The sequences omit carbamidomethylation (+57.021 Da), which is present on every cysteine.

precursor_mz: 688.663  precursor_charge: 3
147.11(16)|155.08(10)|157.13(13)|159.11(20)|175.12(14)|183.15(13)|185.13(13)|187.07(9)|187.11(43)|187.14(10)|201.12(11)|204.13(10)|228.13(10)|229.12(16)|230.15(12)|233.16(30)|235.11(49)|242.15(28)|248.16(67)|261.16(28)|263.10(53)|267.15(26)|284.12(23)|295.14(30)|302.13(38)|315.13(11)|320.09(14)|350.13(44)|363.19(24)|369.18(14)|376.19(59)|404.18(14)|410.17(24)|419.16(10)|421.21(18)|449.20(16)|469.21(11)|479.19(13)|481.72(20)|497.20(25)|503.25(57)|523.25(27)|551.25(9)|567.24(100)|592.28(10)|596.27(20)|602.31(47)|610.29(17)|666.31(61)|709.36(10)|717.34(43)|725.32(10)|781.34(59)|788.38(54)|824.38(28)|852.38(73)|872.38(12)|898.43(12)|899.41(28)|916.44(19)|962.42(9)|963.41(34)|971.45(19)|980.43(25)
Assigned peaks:
147.11 → y1
159.11 → a2
187.07 → AD internal
187.11 → b2
201.12 → LD-CO internal
229.12 → LD internal
230.15 → y2-H2O
233.16 → FL-CO internal
235.11 → DF-CO internal
242.15 → LQ internal
248.16 → y2
261.16 → FL internal
263.10 → DF internal
267.15 → FF-CO internal
284.12 → y5^2
295.14 → FF internal
302.13 → b3
315.13 → QAD internal
320.09 → GM[Oxidation]D internal
350.13 → SDF internal
363.19 → y3
376.19 → FLD internal
410.17 → DFF internal
419.16 → DVGM[Oxidation] internal
421.21 → a4
449.20 → b4
481.72 → y9-H2O^2
497.20 → SDFF internal
503.25 → y5-CH4SO
523.25 → DFFL internal
567.24 → y5
596.27 → b5
602.31 → y6-CH4SO
666.31 → y6
709.36 → b6
717.34 → y7-CH4SO
781.34 → y7
788.38 → y8-CH4SO
824.38 → b7
852.38 → y8
916.44 → y9-CH4SO
962.42 → y9-H2O
963.41 → y9-NH3
971.45 → b8
980.43 → y9
Best match: VSDFFLDFLQADVGM[Oxidation]DTK, 0.90
Mods: oxidation on M15 | Chemical formula: C93H138N20O31S | Monoisotopic mass: 2062.9558 Da | Cleavages seen: 15 of 17 | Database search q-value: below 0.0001 | Organism: Aliivibrio salmonicida | Observed mass: 2062.967 Da

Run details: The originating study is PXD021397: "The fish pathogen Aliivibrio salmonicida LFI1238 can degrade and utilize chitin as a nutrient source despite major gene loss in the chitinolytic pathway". Sample: Aliivibrio salmonicida LFI1238. Experimental condition: strain: LFI1238; medium: minimal medium with 1% beta-chitin as sole carbon source; time: mid-exponential phase. The digesting enzyme was trypsin. Spectra from Q Exactive, fragmentation method HCD.